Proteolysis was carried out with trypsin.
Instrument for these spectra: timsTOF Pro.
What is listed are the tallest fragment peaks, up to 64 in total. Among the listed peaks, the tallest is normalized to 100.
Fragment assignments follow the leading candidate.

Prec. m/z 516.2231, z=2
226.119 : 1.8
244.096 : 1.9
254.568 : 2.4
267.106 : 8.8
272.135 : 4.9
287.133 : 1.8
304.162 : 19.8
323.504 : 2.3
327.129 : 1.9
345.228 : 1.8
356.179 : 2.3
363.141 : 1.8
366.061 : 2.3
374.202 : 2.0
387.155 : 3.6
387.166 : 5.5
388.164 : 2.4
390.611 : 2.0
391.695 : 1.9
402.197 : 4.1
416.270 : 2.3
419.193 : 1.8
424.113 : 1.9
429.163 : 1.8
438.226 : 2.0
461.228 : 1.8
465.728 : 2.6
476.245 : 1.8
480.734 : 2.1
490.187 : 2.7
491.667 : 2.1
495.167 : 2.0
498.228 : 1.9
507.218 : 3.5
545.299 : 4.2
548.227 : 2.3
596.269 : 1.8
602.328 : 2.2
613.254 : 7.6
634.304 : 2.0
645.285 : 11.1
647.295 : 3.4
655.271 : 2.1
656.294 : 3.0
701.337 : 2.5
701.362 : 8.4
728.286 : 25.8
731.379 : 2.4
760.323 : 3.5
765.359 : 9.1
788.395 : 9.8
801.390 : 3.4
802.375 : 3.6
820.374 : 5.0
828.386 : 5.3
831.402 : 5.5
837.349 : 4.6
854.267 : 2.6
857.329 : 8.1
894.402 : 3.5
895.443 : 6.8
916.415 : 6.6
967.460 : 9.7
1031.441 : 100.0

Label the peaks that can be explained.
304.16 y2 +ER | 419.19 y3 +D | 548.23 y4 +E | 645.29 y5 +P | 760.32 y6 +D | 916.42 y7 +R | 272.14 b2 +DR | 387.17 b3 +D | 613.25 b5 +PE | 728.29 b6 +D | 857.33 b7 +E | 429.16 b7++ | 287.13 y2-NH3 | 507.22 precursor-H2O++ | 1031.44 precursor | 498.23 internal RDPE

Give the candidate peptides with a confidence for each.
1. DRDPEDER (almost certain, 99%)

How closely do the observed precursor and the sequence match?
+0.1 ppm, based on a calculated m/z of 516.2231.

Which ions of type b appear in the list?
b2, b3, b5, b6 and b7.